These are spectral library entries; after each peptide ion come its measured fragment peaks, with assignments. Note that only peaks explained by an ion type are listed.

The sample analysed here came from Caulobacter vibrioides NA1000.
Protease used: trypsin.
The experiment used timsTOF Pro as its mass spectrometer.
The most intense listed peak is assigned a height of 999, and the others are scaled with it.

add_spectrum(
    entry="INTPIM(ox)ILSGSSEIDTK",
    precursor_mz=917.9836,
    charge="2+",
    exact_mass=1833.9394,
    mz=[312.154, 329.182, 363.189, 426.233, 522.292, 539.318, 584.350, 605.316, 692.357, 779.377, 795.403, 836.414, 885.982, 912.524, 923.420, 1506.770, 1607.828, 1834.951],
    RelativeIntensity=[53, 162, 44, 68, 38, 67, 54, 41, 79, 81, 73, 110, 58, 85, 96, 293, 568, 999],
    label=["b3-NH3", "b3", "y3", "b4", "b5-NH3", "b5", "internal PIM(ox)IL", "y5", "y6", "y7", "y15-H2O²⁺", "y8", "p-CH4SO²⁺", "b8", "y9", "y14", "y15", "p"]
)
Confidence: confident

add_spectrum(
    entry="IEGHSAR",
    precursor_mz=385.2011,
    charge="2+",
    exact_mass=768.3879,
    mz=[264.136, 306.118, 319.653, 324.131, 333.183, 470.240, 509.252, 527.270, 638.308, 656.312],
    RelativeIntensity=[128, 138, 54, 98, 81, 21, 56, 999, 64, 936],
    label=["y5²⁺", "internal EGH-H2O", "y6-H2O²⁺", "internal EGH", "y3", "y4", "y5-H2O", "y5", "y6-H2O", "y6"]
)
Confidence: confident

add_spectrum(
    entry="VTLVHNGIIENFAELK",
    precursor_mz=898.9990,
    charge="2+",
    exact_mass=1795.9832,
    mz=[296.199, 314.209, 371.228, 385.280, 389.239, 413.280, 522.343, 550.334, 607.342, 664.378, 721.390, 834.488, 850.434, 947.569, 963.521, 1133.628, 1247.657, 1384.731, 1483.789, 1537.803, 1596.879, 1796.991],
    RelativeIntensity=[12, 16, 15, 11, 18, 21, 40, 48, 11, 38, 60, 42, 31, 25, 30, 18, 14, 131, 59, 18, 40, 999],
    label=["b3-H2O", "b3", "y3-H2O", "a4", "y3", "b4", "a5", "b5", "y5", "b6", "b7", "b8", "y7", "b9", "y8", "y10", "y11", "y12", "y13", "b14", "y14", "p"]
)
Confidence: confident

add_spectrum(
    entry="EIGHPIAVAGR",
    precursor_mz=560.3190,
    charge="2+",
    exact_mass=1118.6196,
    mz=[215.136, 235.118, 286.148, 303.178, 342.215, 402.248, 409.221, 410.745, 419.206, 437.214, 473.283, 586.369, 647.343, 666.392, 683.421, 700.381, 820.482, 877.497, 990.590, 1119.627],
    RelativeIntensity=[18, 13, 10, 19, 15, 29, 129, 32, 97, 138, 96, 73, 15, 32, 999, 12, 24, 47, 75, 556],
    label=["a2", "internal HP", "y3-NH3", "y3", "y7²⁺", "y4", "a4", "y8²⁺", "b4-H2O", "b4", "y5", "y6", "b6", "y7-NH3", "y7", "b7-H2O", "y8", "y9", "y10", "p"]
)
Confidence: confident